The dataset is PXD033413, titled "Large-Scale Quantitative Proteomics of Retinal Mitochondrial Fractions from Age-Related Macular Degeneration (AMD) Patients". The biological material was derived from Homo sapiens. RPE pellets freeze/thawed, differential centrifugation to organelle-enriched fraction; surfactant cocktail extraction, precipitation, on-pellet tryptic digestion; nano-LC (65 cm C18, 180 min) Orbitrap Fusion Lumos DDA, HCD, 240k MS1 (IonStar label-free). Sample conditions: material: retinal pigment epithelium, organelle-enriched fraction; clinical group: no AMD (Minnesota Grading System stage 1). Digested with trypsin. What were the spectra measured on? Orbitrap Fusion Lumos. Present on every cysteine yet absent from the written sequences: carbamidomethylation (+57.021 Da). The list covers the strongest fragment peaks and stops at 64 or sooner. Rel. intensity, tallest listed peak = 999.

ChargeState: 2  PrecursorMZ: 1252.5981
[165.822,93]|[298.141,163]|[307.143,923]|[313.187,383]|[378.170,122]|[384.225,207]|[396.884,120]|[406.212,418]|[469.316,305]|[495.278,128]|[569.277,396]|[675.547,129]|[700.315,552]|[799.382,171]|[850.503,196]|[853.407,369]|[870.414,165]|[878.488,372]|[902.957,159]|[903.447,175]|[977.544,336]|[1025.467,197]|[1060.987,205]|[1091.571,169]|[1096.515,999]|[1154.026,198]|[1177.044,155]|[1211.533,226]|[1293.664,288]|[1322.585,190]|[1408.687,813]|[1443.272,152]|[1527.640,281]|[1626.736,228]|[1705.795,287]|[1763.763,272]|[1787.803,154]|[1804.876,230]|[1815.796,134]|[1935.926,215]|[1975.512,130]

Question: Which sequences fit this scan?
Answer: VVNAPIFHVNSDDPEAVMYVCK
Certainty: confident

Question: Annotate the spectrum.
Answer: [(298.141, "internal PEA"), (307.143, "y2"), (313.187, "b3"), (384.225, "b4"), (406.212, "y3"), (569.277, "y4"), (700.315, "y5"), (799.382, "y6"), (853.407, "b16^2+"), (870.414, "y7"), (878.488, "b8"), (902.957, "b17^2+"), (977.544, "b9"), (1060.987, "y18^2+"), (1096.515, "y9"), (1211.533, "y10"), (1293.664, "b12"), (1408.687, "b13"), (1527.640, "y13"), (1626.736, "y14"), (1705.795, "b16"), (1763.763, "y15"), (1804.876, "b17"), (1935.926, "b18")]

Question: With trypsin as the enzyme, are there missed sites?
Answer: No site was missed.